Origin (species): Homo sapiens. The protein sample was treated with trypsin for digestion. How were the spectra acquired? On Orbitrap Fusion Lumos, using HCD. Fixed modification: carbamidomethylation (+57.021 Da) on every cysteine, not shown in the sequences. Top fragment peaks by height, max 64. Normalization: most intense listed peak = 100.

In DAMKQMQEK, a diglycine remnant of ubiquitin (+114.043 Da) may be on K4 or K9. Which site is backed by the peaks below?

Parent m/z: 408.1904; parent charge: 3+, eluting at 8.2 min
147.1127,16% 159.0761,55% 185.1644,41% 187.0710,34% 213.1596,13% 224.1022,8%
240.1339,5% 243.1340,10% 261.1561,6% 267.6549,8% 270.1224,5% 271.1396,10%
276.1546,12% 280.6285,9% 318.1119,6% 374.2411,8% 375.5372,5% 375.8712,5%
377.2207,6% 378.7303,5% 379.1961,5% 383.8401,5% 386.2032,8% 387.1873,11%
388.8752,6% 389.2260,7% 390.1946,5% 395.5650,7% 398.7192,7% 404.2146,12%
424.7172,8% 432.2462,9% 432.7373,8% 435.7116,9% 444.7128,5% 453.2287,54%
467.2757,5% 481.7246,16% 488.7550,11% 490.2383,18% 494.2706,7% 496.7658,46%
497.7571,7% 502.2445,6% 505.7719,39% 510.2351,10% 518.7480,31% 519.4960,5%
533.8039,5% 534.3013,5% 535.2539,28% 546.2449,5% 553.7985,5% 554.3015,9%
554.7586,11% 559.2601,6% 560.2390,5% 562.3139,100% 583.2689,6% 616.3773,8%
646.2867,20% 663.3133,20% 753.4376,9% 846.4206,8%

The answer is K4, corresponding to DAMK(+114.04)QMQEK. Fits K4, not K9: y1 at 147.1127, y4 at 535.2539 and y5 at 663.3133.

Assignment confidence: 0.99
Peak labels:
y1	147.1127
y2	276.1546
y3	404.2146
y4	535.2539
y5	663.3133
y6 2+	453.2287
y7 2+	518.7480
b2	187.0710
b3	318.1119
b4 2+	280.6285
y3-H2O	386.2032
y3-NH3	387.1873
y5-NH3	646.2867
y6-NH3 2+	444.7128
y7-NH3 2+	510.2351
a2	159.0761
internal-MK(+114.04)Q	502.2445